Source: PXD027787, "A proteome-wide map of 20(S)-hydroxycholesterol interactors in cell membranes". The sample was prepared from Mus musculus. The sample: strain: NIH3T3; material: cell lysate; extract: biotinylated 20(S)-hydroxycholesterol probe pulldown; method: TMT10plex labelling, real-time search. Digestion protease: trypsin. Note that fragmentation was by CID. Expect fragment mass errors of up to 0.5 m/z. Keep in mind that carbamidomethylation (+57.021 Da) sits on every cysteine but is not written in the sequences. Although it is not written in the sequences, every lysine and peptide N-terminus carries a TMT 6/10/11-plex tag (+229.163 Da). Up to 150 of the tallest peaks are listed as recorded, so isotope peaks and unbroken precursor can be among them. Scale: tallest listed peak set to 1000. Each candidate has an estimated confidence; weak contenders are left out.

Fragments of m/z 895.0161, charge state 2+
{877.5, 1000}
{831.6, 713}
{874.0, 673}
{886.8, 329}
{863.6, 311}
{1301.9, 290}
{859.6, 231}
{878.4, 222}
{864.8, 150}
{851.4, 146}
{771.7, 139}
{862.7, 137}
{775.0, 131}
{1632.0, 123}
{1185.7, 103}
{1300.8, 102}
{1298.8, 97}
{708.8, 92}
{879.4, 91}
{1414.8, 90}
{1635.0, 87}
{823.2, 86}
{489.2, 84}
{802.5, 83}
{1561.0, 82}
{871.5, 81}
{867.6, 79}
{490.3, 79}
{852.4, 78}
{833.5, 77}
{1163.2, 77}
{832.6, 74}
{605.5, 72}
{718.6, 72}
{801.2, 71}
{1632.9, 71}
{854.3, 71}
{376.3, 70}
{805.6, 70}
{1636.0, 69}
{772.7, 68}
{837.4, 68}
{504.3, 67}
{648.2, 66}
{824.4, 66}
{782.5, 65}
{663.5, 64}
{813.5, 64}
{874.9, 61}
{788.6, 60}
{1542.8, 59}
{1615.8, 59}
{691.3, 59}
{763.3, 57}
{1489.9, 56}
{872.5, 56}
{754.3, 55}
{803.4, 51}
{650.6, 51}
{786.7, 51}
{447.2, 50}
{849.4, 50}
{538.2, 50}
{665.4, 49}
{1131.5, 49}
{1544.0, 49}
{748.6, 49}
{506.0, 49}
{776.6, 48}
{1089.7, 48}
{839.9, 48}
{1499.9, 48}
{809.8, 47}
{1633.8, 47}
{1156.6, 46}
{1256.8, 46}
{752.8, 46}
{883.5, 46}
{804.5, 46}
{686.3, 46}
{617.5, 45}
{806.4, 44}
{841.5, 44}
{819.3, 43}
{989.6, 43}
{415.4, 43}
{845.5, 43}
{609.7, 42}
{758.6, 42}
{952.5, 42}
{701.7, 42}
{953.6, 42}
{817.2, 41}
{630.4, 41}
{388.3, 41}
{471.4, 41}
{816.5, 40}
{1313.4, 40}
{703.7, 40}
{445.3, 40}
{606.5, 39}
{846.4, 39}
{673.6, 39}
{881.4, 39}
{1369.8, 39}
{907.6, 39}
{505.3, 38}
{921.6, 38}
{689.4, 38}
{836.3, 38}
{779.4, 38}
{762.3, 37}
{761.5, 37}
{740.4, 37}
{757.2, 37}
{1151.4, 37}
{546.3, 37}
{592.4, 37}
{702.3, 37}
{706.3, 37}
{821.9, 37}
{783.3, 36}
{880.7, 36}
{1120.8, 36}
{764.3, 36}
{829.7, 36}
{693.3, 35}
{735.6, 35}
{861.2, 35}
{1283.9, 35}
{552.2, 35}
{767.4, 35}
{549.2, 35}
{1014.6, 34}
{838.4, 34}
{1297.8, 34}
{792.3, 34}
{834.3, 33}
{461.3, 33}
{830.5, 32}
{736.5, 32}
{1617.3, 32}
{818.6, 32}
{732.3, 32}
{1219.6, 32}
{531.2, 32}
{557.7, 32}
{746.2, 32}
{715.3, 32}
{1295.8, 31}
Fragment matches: 376.3 is y1+; 388.3 is b2+; 447.2 is y2+; 461.3 is a3+; 489.2 is b3+; 504.3 is y3+; 605.5 is y4+; 718.6 is y5+; 871.5 is y7-H2O+; 883.5 is b7-NH3+; 886.8 is precursor-NH3++; 1014.6 is b8+; 1185.7 is y10-H2O+; 1300.8 is y11+
First choice: ASTPSQVNGITGAK
Match probability: 0.90
Chemical formula: C71[13C]8H135N19[15N]2O25
Precursor error: +1.6 ppm
Bonds covered: 8 of 13
Organism: Mus musculus